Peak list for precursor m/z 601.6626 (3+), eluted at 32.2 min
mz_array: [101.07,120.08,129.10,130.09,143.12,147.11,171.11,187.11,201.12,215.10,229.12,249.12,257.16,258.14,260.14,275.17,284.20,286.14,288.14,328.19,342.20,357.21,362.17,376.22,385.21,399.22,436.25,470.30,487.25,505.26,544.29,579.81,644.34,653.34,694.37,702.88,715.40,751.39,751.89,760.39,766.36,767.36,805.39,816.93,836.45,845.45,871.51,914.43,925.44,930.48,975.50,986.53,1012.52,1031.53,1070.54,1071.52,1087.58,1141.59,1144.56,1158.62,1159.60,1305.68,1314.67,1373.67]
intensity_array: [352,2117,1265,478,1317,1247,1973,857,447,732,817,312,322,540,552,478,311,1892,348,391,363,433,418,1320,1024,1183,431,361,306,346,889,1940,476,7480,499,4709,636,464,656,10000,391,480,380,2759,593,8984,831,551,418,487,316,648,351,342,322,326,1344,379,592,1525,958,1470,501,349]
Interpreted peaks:
m/z 101.07: imm Q
m/z 120.08: imm F
m/z 129.10: y1-H2O
m/z 130.09: y1-NH3
m/z 143.12: a2
m/z 147.11: y1
m/z 171.11: b2
m/z 187.11: int. DV-CO
m/z 201.12: int. ID-CO
m/z 215.10: int. DV
m/z 229.12: int. ID
m/z 257.16: y2-H2O
m/z 258.14: y2-NH3
m/z 275.17: y2
m/z 284.20: b3
m/z 286.14: int. GID
m/z 328.19: int. IDV
m/z 362.17: int. DVF
m/z 376.22: y3
m/z 385.21: int. GIDV
m/z 399.22: b4
m/z 436.25: y7++
m/z 487.25: y4-H2O
m/z 505.26: y4
m/z 544.29: y9++
m/z 579.81: y10++
m/z 644.34: y11-H2O++
m/z 653.34: y11++
m/z 694.37: y12-NH3++
m/z 702.88: y12++
m/z 715.40: y6
m/z 751.39: y13-H2O++
m/z 751.89: y13-NH3++
m/z 760.39: y13++
m/z 816.93: y14++
m/z 836.45: y15-H2O++
m/z 845.45: y15++
m/z 871.51: y7
m/z 986.53: y8
m/z 1087.58: y9
m/z 1141.59: y10-NH3
m/z 1158.62: y10
m/z 1305.68: y11
Best hit: LGIDVFATDRPLETQK
Estimated probability: 0.99
Mods: none
Chemical formula: C80H131N21O26
Backbone bonds with an ion: 14 of 15
Order not fixed by the main ion series: P11-L12

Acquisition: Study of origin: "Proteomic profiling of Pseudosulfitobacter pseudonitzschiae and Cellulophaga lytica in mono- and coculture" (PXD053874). Species listed for the study: Cellulophaga lytica and Pseudosulfitobacter pseudonitzschiae. Sample conditions: material: cells from agar colonies; medium: RMAR agar (1.2% agar). Digestion of the proteins employed trypsin. How were the spectra acquired? On Orbitrap Exploris 480, using HCD.